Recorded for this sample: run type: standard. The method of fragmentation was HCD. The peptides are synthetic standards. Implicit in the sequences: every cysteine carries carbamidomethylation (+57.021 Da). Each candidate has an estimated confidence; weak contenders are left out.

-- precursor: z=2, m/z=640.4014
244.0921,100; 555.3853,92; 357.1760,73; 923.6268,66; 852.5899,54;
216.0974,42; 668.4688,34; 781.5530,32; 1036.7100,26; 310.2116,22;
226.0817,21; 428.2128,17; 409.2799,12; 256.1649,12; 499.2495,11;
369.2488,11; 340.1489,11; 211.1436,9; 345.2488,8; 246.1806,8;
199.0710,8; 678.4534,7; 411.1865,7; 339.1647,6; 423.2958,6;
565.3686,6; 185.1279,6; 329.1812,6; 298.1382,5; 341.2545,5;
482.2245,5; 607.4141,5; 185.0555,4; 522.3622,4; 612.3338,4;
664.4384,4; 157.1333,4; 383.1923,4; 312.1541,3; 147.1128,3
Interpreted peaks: 147.1128 -> y1, 246.1806 -> y2, 345.2488 -> y3, 555.3853 -> y5, 668.4688 -> y6, 781.5530 -> y7, 852.5899 -> y8, 923.6268 -> y9, 1036.7100 -> y10, 244.0921 -> b2, 357.1760 -> b3, 428.2128 -> b4, 499.2495 -> b5, 612.3338 -> b6, 226.0817 -> b2-H2O, 339.1647 -> b3-H2O, 340.1489 -> b3-NH3, 411.1865 -> b4-NH3, 482.2245 -> b5-NH3, 216.0974 -> a2, 329.1812 -> a3, 157.1333 -> int. LA-CO, 185.1279 -> int. LA, 211.1436 -> int. IP, 256.1649 -> int. LAA, 310.2116 -> int. PLV, 369.2488 -> int. LAAI, 409.2799 -> int. PLVV, 423.2958 -> int. IPLV
Top candidate: NELAAIIPLVVK (prob. 0.99)
Modifications: none | Molecular formula: C60H106N14O16 | Monoisotopic mass: 1278.7911 Da | Mass error: -2.2 ppm | Order not fixed by the main ion series: N1-E2, P8-L9